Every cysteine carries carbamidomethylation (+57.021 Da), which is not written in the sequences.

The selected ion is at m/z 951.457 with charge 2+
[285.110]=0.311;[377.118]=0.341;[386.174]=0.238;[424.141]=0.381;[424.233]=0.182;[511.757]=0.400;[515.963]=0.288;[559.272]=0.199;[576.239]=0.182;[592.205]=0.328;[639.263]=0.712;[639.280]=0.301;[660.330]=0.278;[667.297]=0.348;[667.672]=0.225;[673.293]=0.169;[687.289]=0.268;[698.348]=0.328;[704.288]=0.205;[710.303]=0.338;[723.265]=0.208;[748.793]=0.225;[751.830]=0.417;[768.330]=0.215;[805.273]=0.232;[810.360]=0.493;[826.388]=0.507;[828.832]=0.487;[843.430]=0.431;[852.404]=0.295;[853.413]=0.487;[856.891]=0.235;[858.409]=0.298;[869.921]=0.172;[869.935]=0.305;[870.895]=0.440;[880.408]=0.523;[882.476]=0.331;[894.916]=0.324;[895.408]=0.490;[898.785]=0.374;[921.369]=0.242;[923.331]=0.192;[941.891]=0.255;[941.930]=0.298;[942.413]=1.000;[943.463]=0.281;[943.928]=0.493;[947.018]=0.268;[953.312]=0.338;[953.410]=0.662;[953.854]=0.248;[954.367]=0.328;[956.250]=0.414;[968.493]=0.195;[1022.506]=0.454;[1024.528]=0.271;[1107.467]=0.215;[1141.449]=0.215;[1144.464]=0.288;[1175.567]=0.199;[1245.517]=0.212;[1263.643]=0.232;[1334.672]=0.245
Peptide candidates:
#1 YGPYSAAGLPVEHHTFR (confidence 90%)
Elemental formula: C88H124N24O24 | Theoretical neutral mass: 1900.9220 Da | Bonds covered: 6 of 16 | Measured neutral mass: 1900.899 Da | Order not fixed by the main ion series: G2-S5, G8-L9, P10-V11, E12-R17
Interpreted peaks: 511.757 y8 2+, 639.280 b6, 710.303 b7, 826.388 y6, 869.935 y16 2+, 880.408 b9, 1022.506 y8, 1175.567 y10-NH3, 1263.643 y11, 1334.672 y12

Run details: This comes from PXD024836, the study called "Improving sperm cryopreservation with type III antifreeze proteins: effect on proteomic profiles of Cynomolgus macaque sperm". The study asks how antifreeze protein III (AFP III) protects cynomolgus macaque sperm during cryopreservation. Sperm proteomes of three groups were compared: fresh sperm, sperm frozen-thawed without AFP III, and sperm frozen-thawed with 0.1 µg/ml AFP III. Conditions of this sample: organism: Macaca fascicularis; material: sperm. Proteolysis was carried out with trypsin. The data come from timsTOF Pro.